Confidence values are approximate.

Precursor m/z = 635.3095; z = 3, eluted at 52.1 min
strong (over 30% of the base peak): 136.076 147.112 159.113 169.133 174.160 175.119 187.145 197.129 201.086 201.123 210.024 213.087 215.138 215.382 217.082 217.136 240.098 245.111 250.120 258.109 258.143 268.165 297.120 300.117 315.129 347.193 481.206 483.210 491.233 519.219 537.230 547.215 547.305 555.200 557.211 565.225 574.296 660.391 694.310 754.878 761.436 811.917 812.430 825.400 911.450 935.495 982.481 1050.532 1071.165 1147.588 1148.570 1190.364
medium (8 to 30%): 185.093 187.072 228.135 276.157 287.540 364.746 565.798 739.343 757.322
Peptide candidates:
- ELAEQGEPDSSTLSLAEK, probability 0.99
Formula: C79H130N20O34; Error: +0.4 ppm; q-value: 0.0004; Protein match: Supervillin (SVIL, O95425); Location: 801-818; Stretches of unproven order: E1-E7, S14-L15
Ion assignments: 147.112 -> y1+; 215.138 -> a2+; 258.143 -> y2-H2O+; 276.157 -> y2+; 297.120 -> internal EQG-H2O; 300.117 -> internal PDS; 315.129 -> internal EQG; 347.193 -> y3+; 547.305 -> y5+; 574.296 -> y11++; 660.391 -> y6+; 757.322 -> b7+; 761.436 -> y7+; 935.495 -> y9+; 1050.532 -> y10+; 1147.588 -> y11+

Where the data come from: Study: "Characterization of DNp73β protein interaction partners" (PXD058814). The sample was taken from Homo sapiens. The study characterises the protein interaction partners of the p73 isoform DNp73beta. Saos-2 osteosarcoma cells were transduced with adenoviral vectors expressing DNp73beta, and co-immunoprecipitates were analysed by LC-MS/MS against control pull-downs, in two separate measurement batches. Recorded for this sample: strain: Saos-2; material: cells; genotype: adenoviral overexpression of DNp73beta; extract: co-immunoprecipitate. Digestion: trypsin. Spectra were acquired by HCD fragmentation; the instrument was Q Exactive HF.